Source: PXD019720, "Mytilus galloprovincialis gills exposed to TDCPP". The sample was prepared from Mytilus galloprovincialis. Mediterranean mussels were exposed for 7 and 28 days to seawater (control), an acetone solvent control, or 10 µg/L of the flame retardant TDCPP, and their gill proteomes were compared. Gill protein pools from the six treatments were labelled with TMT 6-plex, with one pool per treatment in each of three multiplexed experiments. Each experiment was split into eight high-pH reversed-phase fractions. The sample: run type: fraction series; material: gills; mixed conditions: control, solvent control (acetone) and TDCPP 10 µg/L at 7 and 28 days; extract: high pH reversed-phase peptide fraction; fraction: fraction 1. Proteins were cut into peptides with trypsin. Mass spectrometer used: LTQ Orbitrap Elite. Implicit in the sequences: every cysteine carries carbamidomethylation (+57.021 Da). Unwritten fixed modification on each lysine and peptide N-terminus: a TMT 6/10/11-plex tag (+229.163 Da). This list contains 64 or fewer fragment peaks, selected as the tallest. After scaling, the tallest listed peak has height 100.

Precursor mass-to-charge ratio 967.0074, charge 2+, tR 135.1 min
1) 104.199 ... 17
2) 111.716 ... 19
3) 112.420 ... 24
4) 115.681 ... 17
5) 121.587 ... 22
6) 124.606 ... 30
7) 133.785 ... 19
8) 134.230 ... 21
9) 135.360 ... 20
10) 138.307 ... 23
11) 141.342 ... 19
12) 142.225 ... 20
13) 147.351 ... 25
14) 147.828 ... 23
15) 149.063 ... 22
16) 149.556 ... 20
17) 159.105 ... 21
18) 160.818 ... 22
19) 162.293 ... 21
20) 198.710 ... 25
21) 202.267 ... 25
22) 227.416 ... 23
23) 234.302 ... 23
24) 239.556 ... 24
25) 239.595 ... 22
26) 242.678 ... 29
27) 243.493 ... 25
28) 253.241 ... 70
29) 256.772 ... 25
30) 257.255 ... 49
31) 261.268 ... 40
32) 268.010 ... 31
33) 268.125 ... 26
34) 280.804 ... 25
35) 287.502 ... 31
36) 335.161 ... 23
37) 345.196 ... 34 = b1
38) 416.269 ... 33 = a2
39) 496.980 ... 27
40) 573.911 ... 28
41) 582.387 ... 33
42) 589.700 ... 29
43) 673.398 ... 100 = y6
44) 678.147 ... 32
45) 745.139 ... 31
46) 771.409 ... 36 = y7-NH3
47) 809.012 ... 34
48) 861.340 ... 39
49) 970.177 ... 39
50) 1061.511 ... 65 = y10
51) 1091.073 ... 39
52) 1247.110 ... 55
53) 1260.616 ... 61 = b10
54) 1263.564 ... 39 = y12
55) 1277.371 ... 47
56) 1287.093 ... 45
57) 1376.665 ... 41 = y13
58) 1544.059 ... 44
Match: DVLLSDESGN(+0.98)GQVTLR 65%